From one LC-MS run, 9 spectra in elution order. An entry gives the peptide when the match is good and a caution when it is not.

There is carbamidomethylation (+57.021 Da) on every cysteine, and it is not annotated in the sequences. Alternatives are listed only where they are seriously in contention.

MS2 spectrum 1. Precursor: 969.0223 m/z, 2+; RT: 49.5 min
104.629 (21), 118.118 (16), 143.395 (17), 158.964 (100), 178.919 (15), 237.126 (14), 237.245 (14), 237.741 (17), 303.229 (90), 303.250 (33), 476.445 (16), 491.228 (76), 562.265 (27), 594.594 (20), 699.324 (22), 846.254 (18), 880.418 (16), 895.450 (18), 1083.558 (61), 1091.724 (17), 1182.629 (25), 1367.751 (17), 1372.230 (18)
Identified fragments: 491.228 y4, 1083.558 y10, 562.265 y5, 1182.629 y11, 699.324 y6
Best candidate: VLGNGELAVALTVHAPCSK isolated at M+1 - 90%
Calculated mass: 1935.0248 Da

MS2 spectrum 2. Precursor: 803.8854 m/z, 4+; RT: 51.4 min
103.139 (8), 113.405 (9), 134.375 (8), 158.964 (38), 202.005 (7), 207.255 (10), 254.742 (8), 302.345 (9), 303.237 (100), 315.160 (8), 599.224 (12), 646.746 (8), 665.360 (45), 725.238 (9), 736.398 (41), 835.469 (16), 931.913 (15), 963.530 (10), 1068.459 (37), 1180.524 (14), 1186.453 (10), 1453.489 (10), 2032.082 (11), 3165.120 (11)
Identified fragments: 665.360 y5, 736.398 y6, 1068.459 b19++, 835.469 y7, 931.913 b16++, 1180.524 b21-NH3++, 963.530 y8
Best candidate: KQELMTEYQAHETDTGSADLQVAFLTER isolated at M+1 - 60%

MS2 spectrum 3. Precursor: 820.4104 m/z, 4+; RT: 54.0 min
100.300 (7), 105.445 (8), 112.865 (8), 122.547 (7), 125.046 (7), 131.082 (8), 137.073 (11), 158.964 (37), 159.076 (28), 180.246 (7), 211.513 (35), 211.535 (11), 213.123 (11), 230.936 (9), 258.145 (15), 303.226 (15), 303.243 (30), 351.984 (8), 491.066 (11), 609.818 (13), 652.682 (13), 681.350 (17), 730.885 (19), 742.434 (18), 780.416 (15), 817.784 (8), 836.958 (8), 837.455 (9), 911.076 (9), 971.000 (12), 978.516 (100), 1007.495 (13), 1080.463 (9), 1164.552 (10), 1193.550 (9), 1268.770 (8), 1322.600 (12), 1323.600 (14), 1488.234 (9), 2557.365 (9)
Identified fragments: 978.516 y19++, 159.076 b2, 730.885 y14++, 742.434 y7, 681.350 y13++, 780.416 y15++, 258.145 b3, 1323.600 b13 isotope, 652.682 y19+++, 1007.495 y29+++, 1322.600 b13, 837.455 y16++ isotope, 1080.463 b11, 1193.550 b12, 836.958 y16++, 131.082 a2
Best candidate: SAVANAEHNEGLEPADLVVSQAFADGGPSLRR isolated at M+1 - 90%
Calculated mass: 3276.6123 Da

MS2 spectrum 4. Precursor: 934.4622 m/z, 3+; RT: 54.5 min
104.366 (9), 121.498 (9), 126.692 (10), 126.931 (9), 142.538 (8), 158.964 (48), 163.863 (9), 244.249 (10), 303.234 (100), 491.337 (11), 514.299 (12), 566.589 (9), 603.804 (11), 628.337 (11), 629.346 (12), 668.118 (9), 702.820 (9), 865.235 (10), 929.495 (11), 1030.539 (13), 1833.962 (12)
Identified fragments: 1030.539 y9, 514.299 y4, 629.346 y5 isotope, 628.337 y5, 929.495 y8
Best candidate: DSSAAAEATNALIANQNQTTTVNPELR isolated at M+1 - 60%

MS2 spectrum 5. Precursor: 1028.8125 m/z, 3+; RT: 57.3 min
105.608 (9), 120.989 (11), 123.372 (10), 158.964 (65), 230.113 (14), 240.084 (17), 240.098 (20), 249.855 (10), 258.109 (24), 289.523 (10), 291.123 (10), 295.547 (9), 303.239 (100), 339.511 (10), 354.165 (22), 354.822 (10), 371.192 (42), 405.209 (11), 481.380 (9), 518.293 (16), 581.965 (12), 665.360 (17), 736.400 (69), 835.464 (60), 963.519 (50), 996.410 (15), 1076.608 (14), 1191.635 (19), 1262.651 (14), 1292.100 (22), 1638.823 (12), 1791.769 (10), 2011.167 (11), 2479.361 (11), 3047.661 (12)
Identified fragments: 736.400 y6, 835.464 y7, 963.519 y8, 371.192 b3, 258.109 b2, 354.165 b3-NH3, 240.098 b2-H2O, 1191.635 y10, 665.360 y5, 518.293 y4, 230.113 a2, 1076.608 y9, 405.209 y3
Best candidate: QELMTEYQAHETDTGSADLQVAFLTER isolated at M+1 - 80%; or QELMTEYQ[Deamidated]AHETDTGSADLQVAFLTER - 10%
A deamidated peptide is hard to tell from a heavier isotope of the unmodified one.

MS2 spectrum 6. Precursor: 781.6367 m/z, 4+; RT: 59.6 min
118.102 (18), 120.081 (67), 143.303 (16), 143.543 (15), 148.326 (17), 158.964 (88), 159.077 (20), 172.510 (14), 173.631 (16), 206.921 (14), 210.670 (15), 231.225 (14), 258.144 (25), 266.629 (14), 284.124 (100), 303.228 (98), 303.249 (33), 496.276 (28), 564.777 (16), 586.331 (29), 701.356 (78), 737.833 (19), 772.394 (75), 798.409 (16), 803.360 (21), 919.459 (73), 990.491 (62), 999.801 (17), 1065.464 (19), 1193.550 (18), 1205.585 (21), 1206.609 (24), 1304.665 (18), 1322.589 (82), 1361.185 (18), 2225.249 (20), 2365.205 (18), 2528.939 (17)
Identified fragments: 284.124 int. PAD, 1322.589 b13, 701.356 y7, 772.394 y8, 919.459 y9, 120.081 imm(F), 990.491 y10, 586.331 y6, 496.276 int. PADLV, 258.144 b3, 803.360 b16++, 1205.585 y12, 159.077 b2, 1304.665 y13, 1193.550 b12
Best candidate: SAVANAEHNEGLEPADLVVSQAFADGGPSLR isolated at M+2 - 90%
Calculated mass: 3120.5112 Da

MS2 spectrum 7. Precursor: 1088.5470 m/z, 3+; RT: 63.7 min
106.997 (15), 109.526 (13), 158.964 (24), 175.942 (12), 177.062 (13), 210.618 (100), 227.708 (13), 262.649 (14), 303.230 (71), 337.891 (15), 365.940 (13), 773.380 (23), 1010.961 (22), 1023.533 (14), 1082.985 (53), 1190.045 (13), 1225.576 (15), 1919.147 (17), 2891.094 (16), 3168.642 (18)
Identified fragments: 1082.985 y20++, 773.380 y6, 1010.961 y18++, 1225.576 y23++, 1023.533 y8, 1190.045 y22++
Best candidate: GLTQVLSLATLGSPGDAQDLADDLHPEDEKR isolated at M+2 - 60%

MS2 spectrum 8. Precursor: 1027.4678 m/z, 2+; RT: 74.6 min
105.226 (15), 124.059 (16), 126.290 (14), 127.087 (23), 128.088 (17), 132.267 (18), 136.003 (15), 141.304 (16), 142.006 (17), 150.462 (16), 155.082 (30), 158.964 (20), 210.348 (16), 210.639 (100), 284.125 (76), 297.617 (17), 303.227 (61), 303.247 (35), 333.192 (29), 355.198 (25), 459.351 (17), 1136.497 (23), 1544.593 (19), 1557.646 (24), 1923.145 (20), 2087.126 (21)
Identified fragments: 284.125 b3, 155.082 b2, 333.192 y2, 1557.646 y12, 127.087 a2, 1136.497 y9
Best candidate: GPEVLEEYSSFFGYDWK isolated at M+1 - 85%
Calculated mass: 2051.9153 Da

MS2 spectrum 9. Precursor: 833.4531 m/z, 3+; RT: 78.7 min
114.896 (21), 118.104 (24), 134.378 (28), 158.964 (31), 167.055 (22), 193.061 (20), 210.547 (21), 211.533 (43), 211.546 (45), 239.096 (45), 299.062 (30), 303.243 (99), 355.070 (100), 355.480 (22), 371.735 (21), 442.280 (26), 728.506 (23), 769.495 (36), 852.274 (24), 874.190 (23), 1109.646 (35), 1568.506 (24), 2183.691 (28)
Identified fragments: 769.495 y7, 1109.646 y10, 442.280 y4
Best candidate: GLEVGMAHGYFLIGPWTLLGPLR isolated at M+1 - 60%

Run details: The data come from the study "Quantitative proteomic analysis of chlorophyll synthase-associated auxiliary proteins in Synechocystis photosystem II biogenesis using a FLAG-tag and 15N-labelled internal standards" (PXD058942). Organism: Synechocystis sp. PCC 6803. The sample: strain: FLAG-ChlG/ΔchlG/ΔhliC; genotype: FLAG-tagged ChlG, chlG deletion, hliC knockout; material: thylakoid membranes; treatment: high light (300 µmol photons m-2 s-1); time: 2 h high light; medium: BG11; extract: anti-FLAG pulldown of FLAG-ChlG complexes. The proteins had been digested by trypsin. For these measurements the instrument was Q Exactive HF.